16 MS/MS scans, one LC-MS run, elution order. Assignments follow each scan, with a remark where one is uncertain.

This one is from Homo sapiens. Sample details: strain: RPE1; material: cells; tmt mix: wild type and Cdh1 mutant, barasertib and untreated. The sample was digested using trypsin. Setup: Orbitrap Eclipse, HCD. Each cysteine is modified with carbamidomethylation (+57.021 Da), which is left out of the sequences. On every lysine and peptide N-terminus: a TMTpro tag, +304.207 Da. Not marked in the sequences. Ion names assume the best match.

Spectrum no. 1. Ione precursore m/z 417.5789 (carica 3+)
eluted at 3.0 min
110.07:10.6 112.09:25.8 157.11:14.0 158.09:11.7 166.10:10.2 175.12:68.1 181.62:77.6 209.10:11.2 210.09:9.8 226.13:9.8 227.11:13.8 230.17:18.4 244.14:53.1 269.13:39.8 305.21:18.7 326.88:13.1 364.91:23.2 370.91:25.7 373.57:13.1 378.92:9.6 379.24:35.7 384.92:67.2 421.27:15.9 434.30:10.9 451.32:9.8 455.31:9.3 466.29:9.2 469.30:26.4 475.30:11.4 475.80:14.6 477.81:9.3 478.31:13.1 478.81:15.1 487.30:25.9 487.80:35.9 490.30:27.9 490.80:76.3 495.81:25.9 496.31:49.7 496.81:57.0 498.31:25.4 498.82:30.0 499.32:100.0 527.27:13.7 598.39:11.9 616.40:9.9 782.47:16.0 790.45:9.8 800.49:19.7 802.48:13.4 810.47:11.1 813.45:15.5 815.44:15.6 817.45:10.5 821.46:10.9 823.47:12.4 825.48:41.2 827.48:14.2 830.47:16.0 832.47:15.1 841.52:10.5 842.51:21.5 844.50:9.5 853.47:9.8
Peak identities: no assignments
Assignment: unknown
Neutral mass: 1249.715 Da

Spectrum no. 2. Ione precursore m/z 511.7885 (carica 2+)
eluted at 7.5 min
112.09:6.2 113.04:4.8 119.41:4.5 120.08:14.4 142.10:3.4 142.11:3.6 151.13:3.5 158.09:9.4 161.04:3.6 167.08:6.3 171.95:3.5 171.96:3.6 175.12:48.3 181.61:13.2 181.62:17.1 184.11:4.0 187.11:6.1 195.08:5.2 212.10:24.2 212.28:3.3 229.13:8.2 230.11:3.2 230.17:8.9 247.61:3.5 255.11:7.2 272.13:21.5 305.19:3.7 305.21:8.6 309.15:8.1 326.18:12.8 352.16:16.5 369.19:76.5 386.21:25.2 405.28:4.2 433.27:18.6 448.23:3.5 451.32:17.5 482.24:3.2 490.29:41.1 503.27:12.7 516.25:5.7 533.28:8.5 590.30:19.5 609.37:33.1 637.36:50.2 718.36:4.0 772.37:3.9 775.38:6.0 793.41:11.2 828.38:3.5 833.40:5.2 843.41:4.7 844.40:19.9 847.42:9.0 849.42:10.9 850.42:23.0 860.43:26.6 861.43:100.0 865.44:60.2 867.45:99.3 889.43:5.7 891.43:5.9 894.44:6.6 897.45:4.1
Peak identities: y1 +R = 175.12 | y4 +VVC = 533.28 | y5 +G = 590.30 | b2 +GA = 433.27 | b3 +G = 490.29 | y1-NH3 = 158.09 | y4-NH3 = 516.25 | a2 = 405.28 | parent-NH3 2+ = 503.27 | immonium R-NH3 = 112.09 | whole tag = 305.21
Assignment: GAGVVCR [0.25]
Neutral mass: 1021.562 Da

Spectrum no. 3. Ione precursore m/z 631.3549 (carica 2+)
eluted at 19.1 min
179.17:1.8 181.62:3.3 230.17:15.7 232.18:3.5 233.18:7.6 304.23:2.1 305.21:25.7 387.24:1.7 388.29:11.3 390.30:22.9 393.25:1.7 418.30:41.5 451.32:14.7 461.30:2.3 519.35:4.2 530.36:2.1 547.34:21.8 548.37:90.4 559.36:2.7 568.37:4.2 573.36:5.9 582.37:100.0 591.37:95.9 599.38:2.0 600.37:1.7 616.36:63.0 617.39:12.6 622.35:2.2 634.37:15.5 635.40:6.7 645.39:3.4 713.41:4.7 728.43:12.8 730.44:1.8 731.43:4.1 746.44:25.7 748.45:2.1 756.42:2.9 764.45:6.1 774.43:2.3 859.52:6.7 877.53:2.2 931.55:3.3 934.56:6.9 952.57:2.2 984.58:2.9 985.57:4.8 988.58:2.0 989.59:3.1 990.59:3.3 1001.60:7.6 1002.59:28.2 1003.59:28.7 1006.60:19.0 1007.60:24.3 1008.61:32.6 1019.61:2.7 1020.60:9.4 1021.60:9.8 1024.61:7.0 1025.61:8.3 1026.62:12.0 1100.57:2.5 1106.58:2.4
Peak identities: no assignments
Assignment: no peptide assigned
Neutral mass: 1260.695 Da

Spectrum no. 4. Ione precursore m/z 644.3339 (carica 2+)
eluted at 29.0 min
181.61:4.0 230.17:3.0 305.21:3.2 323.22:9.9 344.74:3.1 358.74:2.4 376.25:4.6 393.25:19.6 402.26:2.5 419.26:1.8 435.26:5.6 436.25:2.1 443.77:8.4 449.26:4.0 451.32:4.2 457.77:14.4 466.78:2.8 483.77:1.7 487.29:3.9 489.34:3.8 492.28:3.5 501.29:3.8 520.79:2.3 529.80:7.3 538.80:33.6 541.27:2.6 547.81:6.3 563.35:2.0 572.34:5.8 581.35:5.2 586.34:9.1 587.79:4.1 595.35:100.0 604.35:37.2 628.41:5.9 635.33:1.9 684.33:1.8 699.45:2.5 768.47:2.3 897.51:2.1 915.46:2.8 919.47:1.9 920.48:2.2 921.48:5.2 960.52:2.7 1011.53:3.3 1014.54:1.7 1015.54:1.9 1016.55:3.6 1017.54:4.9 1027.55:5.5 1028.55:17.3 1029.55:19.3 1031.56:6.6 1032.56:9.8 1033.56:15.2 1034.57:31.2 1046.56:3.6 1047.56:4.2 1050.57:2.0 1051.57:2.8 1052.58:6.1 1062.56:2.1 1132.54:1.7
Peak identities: b1 +A = 376.25 | b2 +L = 489.34 | b4 2+ +RA = 358.74 | b3-NH3 = 628.41 | b4-NH3 = 699.45 | b5-H3PO4 2+ = 393.25 | b6-H3PO4 2+ = 457.77 | b7-H3PO4 2+ = 501.29 | b7-H2O 2+ = 541.27 | b8-H3PO4 2+ = 529.80 | parent-H3PO4 2+ = 595.35 | parent-H2O 2+ = 635.33 | whole tag = 305.21
Assignment: ALRAS[Phospho]ESGI [0.65]; or ALRASES[Phospho]GI [0.30]
These differ only in where the modification sits.
Source protein: Adhesion G protein-coupled receptor E5 (ADGRE5, P48960)
Neutral mass: 1286.653 Da

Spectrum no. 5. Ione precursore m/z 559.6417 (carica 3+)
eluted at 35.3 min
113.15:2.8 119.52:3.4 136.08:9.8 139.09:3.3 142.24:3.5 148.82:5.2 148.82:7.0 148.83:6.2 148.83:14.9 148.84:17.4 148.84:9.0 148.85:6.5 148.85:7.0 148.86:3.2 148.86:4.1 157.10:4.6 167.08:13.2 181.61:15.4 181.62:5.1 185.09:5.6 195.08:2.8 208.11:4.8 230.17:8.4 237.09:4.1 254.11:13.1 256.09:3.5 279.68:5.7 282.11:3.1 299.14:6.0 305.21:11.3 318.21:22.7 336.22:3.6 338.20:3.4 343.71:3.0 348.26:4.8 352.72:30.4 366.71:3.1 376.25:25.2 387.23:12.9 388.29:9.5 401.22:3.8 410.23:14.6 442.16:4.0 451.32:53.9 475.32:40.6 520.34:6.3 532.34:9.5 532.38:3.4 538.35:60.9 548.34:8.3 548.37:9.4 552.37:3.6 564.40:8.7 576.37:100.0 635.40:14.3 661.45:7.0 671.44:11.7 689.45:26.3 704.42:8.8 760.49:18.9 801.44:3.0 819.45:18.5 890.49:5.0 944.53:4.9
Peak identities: y1 +K = 451.32 | y2 +P = 548.37 | y3 +S = 635.40 | y3 2+ = 318.21 | b1 +A = 376.25 | y4-H3PO4 = 704.42 | y4-H3PO4 2+ = 352.72 | b7-H3PO4 = 944.53 | a1 = 348.26 | whole tag = 305.21
Assignment: AEGTVIS[Phospho]SPK [0.30]; or AEGT[Phospho]VISSPK [0.10]
These differ only in where the modification sits.
Neutral mass: 1675.903 Da

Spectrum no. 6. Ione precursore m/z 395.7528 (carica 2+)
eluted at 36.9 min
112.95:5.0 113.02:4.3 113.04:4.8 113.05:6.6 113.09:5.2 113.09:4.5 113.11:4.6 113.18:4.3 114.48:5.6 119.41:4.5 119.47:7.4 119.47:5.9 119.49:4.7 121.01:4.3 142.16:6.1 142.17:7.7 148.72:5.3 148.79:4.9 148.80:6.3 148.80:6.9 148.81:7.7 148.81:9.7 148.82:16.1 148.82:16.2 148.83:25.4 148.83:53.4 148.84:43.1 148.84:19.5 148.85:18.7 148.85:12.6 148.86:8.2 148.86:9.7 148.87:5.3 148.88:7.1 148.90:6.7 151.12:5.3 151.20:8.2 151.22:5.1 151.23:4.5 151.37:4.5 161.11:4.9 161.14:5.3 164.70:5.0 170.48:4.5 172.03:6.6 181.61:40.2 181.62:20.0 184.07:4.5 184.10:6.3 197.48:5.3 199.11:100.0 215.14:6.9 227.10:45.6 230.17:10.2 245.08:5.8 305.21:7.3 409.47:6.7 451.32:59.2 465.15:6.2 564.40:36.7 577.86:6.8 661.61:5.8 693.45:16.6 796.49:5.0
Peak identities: no assignments
Assignment: unassigned
Neutral mass: 789.491 Da

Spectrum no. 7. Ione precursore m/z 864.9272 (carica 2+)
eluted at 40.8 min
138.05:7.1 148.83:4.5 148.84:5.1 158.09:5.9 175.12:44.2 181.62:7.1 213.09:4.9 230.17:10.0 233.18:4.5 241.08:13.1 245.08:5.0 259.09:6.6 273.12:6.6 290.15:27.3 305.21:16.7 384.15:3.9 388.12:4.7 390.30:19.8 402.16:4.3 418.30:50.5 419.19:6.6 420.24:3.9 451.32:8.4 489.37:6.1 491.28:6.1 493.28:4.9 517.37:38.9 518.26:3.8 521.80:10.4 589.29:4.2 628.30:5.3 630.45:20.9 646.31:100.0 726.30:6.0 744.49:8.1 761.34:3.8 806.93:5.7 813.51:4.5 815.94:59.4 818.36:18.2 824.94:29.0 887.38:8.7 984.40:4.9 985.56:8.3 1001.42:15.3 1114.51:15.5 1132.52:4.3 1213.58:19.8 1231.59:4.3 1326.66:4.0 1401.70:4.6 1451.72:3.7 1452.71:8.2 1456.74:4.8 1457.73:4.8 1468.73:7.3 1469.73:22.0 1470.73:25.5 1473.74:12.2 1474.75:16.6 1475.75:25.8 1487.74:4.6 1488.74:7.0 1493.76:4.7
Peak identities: no assignments
Assignment: unassigned
Neutral mass: 1727.840 Da

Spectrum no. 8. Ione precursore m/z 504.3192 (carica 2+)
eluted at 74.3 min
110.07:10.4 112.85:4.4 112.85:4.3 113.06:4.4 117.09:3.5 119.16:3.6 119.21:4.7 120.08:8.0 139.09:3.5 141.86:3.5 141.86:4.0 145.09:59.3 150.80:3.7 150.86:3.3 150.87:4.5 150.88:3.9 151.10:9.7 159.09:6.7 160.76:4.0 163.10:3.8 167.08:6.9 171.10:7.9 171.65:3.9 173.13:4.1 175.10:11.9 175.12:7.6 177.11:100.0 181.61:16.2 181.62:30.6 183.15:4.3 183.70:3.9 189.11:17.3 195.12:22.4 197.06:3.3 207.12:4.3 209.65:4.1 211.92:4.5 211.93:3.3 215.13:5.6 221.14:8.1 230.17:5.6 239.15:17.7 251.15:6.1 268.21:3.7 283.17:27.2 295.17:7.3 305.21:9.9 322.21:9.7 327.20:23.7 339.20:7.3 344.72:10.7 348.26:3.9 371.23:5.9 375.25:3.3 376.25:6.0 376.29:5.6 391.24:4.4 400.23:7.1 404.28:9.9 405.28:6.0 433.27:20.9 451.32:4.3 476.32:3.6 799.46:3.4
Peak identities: no assignments
Assignment: no peptide assigned
Neutral mass: 1006.624 Da

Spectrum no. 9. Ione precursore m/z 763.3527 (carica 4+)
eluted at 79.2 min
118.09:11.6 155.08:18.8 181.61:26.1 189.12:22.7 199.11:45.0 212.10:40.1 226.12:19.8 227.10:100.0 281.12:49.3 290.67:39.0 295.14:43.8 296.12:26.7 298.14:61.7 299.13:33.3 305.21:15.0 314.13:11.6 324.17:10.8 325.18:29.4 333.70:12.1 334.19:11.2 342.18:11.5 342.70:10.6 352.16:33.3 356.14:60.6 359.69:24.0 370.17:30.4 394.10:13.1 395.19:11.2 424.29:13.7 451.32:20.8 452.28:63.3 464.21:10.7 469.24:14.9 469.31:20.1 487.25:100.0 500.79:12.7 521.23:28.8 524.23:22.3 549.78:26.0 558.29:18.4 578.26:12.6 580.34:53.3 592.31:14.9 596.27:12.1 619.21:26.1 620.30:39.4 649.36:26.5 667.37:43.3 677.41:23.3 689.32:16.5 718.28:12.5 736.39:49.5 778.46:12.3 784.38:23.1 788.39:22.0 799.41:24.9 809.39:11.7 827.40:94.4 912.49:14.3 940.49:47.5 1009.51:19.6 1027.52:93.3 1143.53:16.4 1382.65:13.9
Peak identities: no assignments
Assignment: unidentified
Neutral mass: 3049.382 Da

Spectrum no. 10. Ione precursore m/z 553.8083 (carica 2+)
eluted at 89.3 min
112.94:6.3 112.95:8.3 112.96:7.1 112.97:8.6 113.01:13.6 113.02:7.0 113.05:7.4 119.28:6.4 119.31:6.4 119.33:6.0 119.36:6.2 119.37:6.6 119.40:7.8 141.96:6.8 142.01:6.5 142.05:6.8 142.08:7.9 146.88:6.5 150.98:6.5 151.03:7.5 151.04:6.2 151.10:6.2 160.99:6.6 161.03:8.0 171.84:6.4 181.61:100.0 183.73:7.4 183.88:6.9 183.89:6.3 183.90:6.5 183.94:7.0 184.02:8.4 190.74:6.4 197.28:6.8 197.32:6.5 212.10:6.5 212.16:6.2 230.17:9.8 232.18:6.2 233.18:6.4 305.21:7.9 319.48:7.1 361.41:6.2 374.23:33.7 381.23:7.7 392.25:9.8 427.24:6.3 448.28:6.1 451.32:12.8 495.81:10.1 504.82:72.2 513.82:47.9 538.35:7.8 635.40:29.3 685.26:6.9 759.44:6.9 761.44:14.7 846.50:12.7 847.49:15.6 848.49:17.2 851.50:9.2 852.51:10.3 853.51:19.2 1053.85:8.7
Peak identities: no assignments
Assignment: no reliable match
Neutral mass: 1105.602 Da

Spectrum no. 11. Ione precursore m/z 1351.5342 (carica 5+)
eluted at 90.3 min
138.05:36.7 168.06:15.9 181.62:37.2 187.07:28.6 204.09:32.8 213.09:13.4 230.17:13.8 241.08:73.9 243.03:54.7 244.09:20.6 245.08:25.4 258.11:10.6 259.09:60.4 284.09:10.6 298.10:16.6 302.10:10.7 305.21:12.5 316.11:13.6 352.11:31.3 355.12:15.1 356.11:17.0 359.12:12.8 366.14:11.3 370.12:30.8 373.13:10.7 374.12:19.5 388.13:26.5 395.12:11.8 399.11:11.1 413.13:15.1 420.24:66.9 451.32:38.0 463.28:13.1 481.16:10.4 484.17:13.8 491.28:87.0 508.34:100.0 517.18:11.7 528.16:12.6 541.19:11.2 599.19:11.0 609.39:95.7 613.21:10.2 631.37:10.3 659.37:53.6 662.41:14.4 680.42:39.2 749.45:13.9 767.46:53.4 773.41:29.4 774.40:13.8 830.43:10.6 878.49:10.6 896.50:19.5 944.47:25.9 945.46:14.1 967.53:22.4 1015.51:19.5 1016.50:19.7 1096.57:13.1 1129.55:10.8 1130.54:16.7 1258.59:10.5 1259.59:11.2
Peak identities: no assignments
Assignment: unidentified
Neutral mass: 6752.635 Da

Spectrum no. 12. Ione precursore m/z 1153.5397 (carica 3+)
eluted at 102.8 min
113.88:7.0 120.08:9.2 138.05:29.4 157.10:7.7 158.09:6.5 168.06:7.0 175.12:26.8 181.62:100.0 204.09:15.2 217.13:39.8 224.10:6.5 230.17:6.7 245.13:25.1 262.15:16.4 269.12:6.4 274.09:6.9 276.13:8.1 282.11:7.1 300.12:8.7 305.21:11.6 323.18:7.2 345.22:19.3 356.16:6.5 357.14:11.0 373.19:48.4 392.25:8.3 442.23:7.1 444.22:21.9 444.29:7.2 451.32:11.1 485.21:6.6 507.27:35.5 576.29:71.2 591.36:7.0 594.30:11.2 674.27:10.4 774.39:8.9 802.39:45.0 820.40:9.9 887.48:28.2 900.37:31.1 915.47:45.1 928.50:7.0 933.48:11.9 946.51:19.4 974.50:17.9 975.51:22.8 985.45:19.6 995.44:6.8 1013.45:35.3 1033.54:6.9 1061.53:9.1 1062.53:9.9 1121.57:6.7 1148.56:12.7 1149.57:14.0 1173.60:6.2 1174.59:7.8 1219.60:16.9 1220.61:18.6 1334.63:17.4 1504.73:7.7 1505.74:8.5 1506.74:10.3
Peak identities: no assignments
Assignment: unidentified
Neutral mass: 3457.597 Da

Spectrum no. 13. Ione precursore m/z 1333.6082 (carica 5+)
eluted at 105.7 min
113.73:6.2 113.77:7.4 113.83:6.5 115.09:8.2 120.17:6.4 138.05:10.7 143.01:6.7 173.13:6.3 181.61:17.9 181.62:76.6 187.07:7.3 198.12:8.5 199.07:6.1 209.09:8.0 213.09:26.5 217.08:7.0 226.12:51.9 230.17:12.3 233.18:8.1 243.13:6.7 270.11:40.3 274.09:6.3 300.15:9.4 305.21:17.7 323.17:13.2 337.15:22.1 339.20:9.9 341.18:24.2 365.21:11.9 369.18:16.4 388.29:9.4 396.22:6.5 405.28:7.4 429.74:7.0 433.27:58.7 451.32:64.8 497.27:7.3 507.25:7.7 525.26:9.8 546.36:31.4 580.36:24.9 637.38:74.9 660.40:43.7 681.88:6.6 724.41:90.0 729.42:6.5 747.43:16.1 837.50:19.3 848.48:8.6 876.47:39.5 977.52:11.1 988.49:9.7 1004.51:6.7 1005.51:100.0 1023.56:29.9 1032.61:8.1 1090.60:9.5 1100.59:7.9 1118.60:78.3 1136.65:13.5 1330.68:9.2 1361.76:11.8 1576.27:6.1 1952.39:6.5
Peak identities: no assignments
Assignment: not identified
Neutral mass: 6663.005 Da

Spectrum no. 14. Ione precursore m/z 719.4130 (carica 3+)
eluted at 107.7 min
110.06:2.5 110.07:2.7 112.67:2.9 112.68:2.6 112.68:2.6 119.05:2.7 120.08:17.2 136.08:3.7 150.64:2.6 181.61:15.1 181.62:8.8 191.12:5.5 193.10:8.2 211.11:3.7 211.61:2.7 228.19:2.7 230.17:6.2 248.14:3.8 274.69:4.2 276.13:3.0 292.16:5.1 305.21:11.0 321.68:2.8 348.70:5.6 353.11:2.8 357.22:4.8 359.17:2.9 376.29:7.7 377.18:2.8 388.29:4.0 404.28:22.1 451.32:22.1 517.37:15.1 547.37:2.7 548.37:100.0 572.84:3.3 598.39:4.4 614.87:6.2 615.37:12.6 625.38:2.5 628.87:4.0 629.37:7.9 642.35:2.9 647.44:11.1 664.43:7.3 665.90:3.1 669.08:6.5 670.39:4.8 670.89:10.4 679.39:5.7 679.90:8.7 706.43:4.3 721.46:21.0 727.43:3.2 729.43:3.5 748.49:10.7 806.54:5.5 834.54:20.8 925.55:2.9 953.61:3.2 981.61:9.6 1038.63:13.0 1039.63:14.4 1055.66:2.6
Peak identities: no assignments
Assignment: not identified
Neutral mass: 2155.217 Da

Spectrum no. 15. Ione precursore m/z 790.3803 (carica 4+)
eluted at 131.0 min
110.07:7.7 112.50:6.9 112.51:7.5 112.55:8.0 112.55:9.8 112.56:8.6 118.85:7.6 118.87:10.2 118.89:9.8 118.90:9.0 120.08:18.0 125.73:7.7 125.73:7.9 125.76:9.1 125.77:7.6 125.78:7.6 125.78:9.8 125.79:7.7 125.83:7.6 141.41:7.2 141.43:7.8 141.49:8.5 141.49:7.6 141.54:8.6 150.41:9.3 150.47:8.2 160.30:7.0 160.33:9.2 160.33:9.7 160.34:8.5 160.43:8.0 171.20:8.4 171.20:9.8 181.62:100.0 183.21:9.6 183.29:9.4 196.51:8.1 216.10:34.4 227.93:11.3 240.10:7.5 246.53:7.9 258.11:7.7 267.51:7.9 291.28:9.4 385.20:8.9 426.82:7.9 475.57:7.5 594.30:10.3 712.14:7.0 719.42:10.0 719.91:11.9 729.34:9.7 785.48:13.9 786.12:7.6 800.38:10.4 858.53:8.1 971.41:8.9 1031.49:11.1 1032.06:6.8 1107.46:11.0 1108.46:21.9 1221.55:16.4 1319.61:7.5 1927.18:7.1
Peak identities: no assignments
Assignment: unknown
Neutral mass: 3157.492 Da

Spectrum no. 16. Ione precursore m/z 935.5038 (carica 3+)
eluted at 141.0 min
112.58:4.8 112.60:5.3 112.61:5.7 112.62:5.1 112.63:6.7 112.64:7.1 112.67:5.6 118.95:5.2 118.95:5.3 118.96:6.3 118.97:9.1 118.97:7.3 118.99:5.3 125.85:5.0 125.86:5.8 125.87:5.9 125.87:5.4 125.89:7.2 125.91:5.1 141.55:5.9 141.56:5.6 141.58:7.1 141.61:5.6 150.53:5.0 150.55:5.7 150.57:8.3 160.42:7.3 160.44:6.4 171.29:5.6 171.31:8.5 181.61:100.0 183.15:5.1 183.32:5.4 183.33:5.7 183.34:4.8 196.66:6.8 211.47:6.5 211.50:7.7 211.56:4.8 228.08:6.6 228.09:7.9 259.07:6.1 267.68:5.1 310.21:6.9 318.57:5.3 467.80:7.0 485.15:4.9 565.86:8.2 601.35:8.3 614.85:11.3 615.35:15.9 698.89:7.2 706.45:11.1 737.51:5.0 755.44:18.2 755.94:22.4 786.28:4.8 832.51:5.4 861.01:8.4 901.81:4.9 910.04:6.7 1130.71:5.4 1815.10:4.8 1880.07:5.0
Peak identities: no assignments
Assignment: not identified
Neutral mass: 2803.490 Da